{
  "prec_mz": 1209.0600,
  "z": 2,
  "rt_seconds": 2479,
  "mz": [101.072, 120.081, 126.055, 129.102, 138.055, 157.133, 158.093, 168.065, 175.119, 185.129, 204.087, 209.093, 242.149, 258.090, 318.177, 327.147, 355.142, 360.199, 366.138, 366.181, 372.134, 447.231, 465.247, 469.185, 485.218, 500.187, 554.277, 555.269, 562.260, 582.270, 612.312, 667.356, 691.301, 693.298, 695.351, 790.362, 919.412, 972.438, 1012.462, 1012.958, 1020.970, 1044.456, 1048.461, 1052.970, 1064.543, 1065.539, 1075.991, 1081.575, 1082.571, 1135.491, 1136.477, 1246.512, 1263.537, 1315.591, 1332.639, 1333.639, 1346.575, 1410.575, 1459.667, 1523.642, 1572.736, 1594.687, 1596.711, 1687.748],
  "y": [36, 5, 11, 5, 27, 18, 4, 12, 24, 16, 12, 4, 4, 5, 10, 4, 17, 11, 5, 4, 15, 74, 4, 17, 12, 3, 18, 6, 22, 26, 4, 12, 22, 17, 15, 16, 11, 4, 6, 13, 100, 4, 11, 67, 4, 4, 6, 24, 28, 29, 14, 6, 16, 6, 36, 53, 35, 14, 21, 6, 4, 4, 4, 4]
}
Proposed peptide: ALQPPC[+57.0215]NLLM[+15.9949]QSEEVEDSGGAR [very strong, 99%]
Calculated mass: 2416.0999 Da | Matched intensity: 63% | Bonds covered: 14 of 21 | Source protein: Long-chain-fatty-acid--CoA ligase 6 (ACSL6, Q9UKU0) | Protein's organism: Homo sapiens | Precursor neutral mass: 2416.105 Da
Identified fragments:
175.119  y1 +R
360.199  y4 +GGA
447.231  y5 +S
562.260  y6 +D
691.301  y7 +E
790.362  y8 +V
919.412  y9 +E
1048.461  y10 +E
1135.491  y11 +S
1263.537  y12 +Q
1410.575  y13 +M[+15.9949]
1523.642  y14 +L
1052.970  y19 2+
185.129  b2 +AL
158.093  y1-NH3
1246.512  y12-NH3
1346.575  y13-CH4SO
1459.667  y14-CH4SO
1020.970  y19-CH4SO 2+
1044.456  y19-NH3 2+
157.133  a2
355.142  PPC[+57.0215] internal
372.134  PC[+57.0215]N internal
469.185  PPC[+57.0215]N internal
485.218  PC[+57.0215]NL internal
582.270  PPC[+57.0215]NL internal
695.351  PPC[+57.0215]NLL internal
101.072  Imm-Q

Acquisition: Organism of origin: Homo sapiens. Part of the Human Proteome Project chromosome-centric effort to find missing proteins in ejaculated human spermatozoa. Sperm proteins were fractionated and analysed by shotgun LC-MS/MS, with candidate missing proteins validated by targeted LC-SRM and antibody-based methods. Experimental condition: material: ejaculated spermatozoa. Cleavage enzyme: trypsin. For these spectra the fragmentation method was HCD.